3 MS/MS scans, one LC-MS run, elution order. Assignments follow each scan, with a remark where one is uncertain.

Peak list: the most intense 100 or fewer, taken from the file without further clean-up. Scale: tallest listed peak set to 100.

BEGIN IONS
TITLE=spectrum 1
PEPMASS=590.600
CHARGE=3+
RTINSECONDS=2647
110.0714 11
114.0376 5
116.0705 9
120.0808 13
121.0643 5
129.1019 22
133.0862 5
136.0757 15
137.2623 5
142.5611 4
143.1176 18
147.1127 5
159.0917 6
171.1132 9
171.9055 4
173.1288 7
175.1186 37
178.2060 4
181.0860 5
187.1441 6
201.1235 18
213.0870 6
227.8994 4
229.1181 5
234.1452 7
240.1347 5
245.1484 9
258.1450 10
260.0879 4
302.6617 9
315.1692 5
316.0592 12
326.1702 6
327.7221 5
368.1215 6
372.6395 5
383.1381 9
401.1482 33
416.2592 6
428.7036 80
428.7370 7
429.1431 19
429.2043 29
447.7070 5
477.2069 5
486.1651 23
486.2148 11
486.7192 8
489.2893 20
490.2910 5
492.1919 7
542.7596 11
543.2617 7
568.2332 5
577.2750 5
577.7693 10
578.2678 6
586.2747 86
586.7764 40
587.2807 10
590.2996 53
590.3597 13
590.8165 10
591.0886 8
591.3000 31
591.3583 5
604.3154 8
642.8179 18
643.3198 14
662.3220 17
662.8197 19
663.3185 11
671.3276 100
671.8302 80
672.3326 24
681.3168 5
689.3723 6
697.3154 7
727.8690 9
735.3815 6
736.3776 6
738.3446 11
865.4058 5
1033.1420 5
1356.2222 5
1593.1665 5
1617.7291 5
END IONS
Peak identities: 175.1186 y1, 489.2893 y4, 245.1484 y4²⁺, 604.3154 y5, 302.6617 y5²⁺, 428.7036 y7²⁺, 486.2148 y8²⁺, 542.7596 y9²⁺, 586.2747 y10²⁺, 642.8179 y11²⁺, 671.3276 y12²⁺, 727.8690 y13²⁺, 316.0592 b3, 429.1431 b4, 486.1651 b5, 477.2069 y8-H2O²⁺, 577.2750 y10-H2O²⁺, 662.3220 y12-H2O²⁺, 662.8197 y12-NH3²⁺, 401.1482 a4, 143.1176 int IG-CO, 171.1132 int IG, 173.1288 int IS-CO, 201.1235 int IS, 229.1181 int DI, 240.1347 int GIS-H2O, 258.1450 int GIS, 368.1215 int DHD, 110.0714 immonium H, 429.2043 y7²⁺ M+1, 486.7192 y8²⁺ M+1, 490.2910 y4 M+1, 543.2617 y9²⁺ M+1, 586.7764 y10²⁺ M+1, 587.2807 y10²⁺ M+2, 643.3198 y11²⁺ M+1, 663.3185 y12-NH3²⁺ M+1, 671.8302 y12²⁺ M+1, 672.3326 y12²⁺ M+2
Sequence: C[Pyro-carbamidomethyl]GDIGISIDHDDGTRR
Assignment confidence: favoured, 70%
Next best: none

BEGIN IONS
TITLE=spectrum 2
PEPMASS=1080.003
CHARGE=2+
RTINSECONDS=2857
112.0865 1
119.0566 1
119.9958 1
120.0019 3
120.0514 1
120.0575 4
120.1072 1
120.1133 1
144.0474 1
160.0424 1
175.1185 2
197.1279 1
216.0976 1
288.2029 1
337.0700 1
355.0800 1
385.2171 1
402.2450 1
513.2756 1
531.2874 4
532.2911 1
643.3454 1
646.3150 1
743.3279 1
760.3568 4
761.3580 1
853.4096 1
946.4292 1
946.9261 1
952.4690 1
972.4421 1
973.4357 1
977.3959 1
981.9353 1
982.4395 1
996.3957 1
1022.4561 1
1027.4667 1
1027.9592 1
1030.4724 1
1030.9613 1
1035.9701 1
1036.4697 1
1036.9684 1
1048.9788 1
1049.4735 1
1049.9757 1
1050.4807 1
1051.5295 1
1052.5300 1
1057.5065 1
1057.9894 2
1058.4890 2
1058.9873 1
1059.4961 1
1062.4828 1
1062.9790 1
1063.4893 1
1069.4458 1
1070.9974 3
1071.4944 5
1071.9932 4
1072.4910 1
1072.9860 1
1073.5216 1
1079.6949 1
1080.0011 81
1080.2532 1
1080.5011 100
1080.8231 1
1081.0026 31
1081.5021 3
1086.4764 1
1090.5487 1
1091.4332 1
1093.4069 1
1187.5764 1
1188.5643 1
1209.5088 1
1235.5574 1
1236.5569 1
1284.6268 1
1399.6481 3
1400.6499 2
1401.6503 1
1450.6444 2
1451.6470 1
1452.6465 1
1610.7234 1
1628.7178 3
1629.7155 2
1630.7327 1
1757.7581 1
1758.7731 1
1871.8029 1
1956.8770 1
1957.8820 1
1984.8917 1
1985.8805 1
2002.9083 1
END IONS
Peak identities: no assignments
Sequence: no peptide assigned

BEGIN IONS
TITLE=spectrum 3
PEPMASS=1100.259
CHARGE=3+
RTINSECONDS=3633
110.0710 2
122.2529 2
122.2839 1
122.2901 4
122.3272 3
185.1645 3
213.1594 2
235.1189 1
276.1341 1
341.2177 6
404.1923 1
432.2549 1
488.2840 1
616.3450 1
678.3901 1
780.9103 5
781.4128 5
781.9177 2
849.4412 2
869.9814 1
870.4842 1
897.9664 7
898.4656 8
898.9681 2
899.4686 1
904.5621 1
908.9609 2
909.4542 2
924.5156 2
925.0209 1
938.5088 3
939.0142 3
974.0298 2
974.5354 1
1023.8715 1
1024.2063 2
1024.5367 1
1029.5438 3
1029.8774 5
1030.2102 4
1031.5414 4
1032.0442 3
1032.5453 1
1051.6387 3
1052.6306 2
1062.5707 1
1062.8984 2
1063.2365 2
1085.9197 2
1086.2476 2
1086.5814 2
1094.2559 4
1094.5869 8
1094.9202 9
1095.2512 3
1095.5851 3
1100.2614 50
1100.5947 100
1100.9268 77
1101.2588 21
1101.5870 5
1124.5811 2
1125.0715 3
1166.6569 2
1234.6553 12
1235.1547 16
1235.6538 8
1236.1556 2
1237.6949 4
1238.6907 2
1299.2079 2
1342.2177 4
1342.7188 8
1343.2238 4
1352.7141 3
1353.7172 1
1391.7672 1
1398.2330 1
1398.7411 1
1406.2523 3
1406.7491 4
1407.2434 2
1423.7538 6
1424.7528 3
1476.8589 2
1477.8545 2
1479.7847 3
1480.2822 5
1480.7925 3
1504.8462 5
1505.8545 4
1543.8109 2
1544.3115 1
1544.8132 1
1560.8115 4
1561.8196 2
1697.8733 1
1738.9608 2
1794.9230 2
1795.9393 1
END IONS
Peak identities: no assignments
Sequence: unassigned

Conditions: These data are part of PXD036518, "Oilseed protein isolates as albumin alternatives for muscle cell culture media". The sample: organism: Glycine max; material: soybean protein isolate; extract: alkaline extraction, acid precipitation, soluble at pH 7.2, ultrafiltration 3 kDa. Protease: trypsin. Setup: Orbitrap Exploris 480, HCD.